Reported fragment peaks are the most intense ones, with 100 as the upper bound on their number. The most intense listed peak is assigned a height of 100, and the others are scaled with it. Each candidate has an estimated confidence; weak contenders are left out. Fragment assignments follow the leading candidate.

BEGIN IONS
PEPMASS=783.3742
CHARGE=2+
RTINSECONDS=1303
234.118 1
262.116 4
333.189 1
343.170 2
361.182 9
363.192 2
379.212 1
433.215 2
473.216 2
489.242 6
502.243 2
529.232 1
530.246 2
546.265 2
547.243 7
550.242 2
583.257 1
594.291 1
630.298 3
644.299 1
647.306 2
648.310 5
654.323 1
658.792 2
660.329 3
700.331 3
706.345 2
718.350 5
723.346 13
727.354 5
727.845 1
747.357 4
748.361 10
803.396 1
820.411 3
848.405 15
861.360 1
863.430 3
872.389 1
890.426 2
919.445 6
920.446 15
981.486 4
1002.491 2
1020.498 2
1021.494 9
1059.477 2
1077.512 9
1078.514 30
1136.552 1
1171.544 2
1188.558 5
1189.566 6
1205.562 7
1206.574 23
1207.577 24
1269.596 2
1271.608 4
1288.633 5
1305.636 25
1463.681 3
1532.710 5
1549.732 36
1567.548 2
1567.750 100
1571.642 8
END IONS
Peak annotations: 547.243 y5 | 660.329 y6 | 747.357 y7 | 848.405 y8 | 919.445 y9 | 1020.498 y10 | 1077.512 y11 | 262.116 b2 | 361.182 b3 | 489.242 b4 | 546.265 b5 | 647.306 b6 | 718.350 b7 | 1205.562 b12 | 502.243 y10-17^2 | 530.246 y11-18^2 | 594.291 y12-18^2 | 644.299 y13-17^2 | 343.170 b3-18 | 529.232 b5-17 | 630.298 b6-17 | 700.331 b7-18 | 1002.491 b10-17 | 1188.558 b12-17 | 234.118 a2 | 333.189 a3 | 1189.566 b12-17 isotope
Top hit: NFVQGTATSIDAEGR
Assignment confidence: 0.99
Mods: none
Formula: C65H104N20O25
Calculated monoisotopic mass: 1564.7481 Da
Intensity explained: 24%
Backbone bonds with an ion: 10 of 14
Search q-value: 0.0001
From protein: FAD/NAD(P)-binding domain-containing protein (PDIGIT_LOCUS12401, A0A9W4UP32)
Species: Periconia digitata
Precursor neutral mass: 1564.734 Da
Termini: one end was not made by the enzyme
Order taken from the database: N1-F2, D11-A12, E13-R15

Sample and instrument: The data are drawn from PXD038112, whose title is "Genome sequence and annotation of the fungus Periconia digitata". Organism: Periconia digitata. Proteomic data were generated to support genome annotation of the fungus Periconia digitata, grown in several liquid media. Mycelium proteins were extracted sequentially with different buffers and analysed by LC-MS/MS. Sample conditions: strain: Y3 (CNCM I-4278); material: mycelium. Digestion of the proteins employed trypsin. MS used: timsTOF Pro.